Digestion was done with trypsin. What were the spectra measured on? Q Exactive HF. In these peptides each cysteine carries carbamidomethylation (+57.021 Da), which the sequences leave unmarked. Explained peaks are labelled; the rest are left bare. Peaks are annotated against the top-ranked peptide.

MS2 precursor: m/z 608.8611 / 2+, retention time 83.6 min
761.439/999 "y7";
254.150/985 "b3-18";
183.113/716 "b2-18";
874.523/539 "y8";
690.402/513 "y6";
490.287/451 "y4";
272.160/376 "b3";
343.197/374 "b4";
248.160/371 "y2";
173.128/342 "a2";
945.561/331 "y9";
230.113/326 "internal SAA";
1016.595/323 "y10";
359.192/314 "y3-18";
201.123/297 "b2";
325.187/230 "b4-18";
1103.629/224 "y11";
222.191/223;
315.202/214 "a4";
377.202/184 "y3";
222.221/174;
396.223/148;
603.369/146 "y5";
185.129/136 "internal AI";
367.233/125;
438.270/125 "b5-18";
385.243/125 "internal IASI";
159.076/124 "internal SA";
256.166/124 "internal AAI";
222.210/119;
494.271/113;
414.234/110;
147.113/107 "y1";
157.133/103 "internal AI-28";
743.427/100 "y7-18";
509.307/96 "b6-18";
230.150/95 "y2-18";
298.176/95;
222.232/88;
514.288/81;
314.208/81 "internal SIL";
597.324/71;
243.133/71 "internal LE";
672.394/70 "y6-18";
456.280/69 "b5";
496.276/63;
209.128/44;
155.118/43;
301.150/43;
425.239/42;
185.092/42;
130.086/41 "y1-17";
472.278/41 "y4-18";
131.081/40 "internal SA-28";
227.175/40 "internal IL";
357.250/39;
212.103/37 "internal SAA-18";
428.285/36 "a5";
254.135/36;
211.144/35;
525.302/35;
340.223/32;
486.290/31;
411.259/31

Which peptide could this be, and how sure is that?
LSAAIASILETK
Match confidence: 0.99